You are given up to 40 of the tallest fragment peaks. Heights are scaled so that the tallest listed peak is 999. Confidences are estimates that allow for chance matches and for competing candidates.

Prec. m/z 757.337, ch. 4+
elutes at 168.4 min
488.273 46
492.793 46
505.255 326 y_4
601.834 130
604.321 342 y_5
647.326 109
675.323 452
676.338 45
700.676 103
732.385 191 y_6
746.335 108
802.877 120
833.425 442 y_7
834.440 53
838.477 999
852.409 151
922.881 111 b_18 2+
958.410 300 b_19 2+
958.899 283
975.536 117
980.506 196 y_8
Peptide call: MPC(cam)GGGIYGGQTHSQSPEAMFTQVC(cam)GLR
ID confidence: 90%
Mods: carbamidomethylation on C3 and carbamidomethylation on C25
Formula: C126H196N38O41S4
Explained intensity: 41%
Bond coverage: 7 of 27
Measured neutral mass: 3025.319 Da
Order not shown by the fragments: M1-E18, C25-R28

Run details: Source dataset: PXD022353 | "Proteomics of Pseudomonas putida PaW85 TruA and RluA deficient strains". Taxon: Pseudomonas putida KT2440. The sample: strain: PaW85 (KT2440 isogenic); material: whole cells; genotype: wild type; medium: M9 glucose + casamino acids; time: mid-log phase. The protease used was trypsin. Instrument for these spectra: LTQ Orbitrap XL.